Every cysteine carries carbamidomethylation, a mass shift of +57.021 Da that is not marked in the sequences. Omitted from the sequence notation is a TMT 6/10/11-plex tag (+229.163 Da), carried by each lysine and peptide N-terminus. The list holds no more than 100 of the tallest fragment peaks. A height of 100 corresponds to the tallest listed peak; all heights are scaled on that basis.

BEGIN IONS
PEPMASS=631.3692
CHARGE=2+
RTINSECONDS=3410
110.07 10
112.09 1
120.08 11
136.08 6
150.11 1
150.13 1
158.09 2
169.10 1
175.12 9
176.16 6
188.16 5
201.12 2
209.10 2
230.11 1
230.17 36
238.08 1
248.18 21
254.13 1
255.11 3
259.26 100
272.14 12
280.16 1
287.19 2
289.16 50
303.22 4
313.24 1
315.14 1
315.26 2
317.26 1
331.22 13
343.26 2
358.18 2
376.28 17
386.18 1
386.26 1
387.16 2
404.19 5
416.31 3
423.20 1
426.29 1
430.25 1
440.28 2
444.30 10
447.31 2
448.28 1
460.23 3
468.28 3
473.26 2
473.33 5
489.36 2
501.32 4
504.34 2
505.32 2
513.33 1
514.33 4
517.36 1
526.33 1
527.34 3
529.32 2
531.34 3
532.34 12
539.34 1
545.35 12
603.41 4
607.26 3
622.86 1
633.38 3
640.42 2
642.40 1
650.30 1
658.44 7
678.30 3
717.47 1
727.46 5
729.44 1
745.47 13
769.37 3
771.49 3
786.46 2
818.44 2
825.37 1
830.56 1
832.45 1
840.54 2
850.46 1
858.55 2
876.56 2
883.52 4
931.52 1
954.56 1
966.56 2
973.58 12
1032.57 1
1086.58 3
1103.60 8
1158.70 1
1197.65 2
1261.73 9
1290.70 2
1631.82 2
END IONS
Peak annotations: y(1)+ +R = 175.12, y(2)+ +N = 289.16, y(3)+ +N(deam) = 404.19, y(7)+ = 818.44, y(8)+ +L = 931.52, b(1)+ +T = 331.22, b(2)+ +L = 444.30, b(3)+ +T = 545.35, b(4)+ +L = 658.44, b(5)+ +S = 745.47, b(6)+ +L = 858.55, b(7)+ +N(deam) = 973.58, y(1)-NH3+ = 158.09, y(2)-NH3+ = 272.14, y(3)-H2O+ = 386.18, y(3)-NH3+ = 387.16, b(2)-H2O+ = 426.29, b(3)-H2O+ = 527.34, b(4)-H2O+ = 640.42, b(5)-H2O+ = 727.46, b(6)-H2O+ = 840.54, a(1)+ = 303.22, a(2)+ = 416.31, a(3)+ = 517.36, a(5)+ = 717.47, a(6)+ = 830.56, p-NH3++ = 622.86, p+ = 1261.73, immonium R-NH3 = 112.09, whole tag = 230.17
Best candidate: TLTLSLN(deam)NR (prob. 0.99)
Modified residues: deamidation on N7
Formula: C51[13C]4H97N14[15N]O18
Calculated monoisotopic mass: 1260.7241 Da
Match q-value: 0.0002
Source protein: Putative L,D-transpeptidase YkuD (ykuD, O34816)
Taxon: Bacillus subtilis

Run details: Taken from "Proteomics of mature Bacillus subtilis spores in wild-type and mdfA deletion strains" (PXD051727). The sample material stems from Bacillus subtilis PY79. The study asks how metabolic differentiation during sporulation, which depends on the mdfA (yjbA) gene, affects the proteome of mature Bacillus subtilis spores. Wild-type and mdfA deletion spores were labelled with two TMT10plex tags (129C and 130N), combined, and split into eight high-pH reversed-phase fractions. Sample details: strain: PY79; material: mature spores; extract: high pH reversed-phase peptide fraction; fraction: 5. The enzyme used for digestion was trypsin. The spectra were recorded on Orbitrap Fusion.